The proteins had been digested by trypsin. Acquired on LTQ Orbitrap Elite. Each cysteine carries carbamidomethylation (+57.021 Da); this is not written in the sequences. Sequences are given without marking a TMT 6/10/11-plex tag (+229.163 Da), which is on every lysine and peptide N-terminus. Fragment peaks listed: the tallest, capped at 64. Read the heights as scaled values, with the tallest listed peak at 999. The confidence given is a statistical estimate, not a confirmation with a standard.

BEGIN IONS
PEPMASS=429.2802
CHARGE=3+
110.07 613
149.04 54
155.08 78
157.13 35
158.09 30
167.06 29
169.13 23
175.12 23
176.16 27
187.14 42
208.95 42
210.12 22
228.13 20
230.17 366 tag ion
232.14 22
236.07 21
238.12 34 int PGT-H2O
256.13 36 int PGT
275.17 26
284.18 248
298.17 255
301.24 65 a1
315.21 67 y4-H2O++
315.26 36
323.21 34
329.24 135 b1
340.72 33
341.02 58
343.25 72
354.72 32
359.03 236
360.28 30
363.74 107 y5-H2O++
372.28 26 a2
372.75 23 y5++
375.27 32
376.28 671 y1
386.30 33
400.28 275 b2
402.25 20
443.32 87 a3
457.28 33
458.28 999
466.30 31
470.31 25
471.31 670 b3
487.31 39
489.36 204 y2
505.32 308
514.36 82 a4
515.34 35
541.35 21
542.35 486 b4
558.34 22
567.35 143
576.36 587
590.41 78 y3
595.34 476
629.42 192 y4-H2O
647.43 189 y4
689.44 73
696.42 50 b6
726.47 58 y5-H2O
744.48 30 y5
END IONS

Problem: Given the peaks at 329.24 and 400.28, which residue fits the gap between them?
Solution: The gap is 71.04, which matches alanine (A), residue mass 71.04.

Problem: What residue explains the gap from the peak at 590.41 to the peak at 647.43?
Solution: The step is 57.02; glycine (G) has residue mass 57.02 and matches it.

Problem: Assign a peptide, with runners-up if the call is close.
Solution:
* VAAAPGTLK (confidence 0.99)

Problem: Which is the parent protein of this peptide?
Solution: Large ribosomal subunit protein uL30 (rCG_30479, A6JFB7), residues 11 to 19 (not unique: other genes encoding it, 2).

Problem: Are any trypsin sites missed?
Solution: Missed cleavages: none.

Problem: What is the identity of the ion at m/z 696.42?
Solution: m/z 696.42 represents b6, namely the first 6 residues (VAAAPG), charge 1+.

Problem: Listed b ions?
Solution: b1, b2, b3, b4 and b6.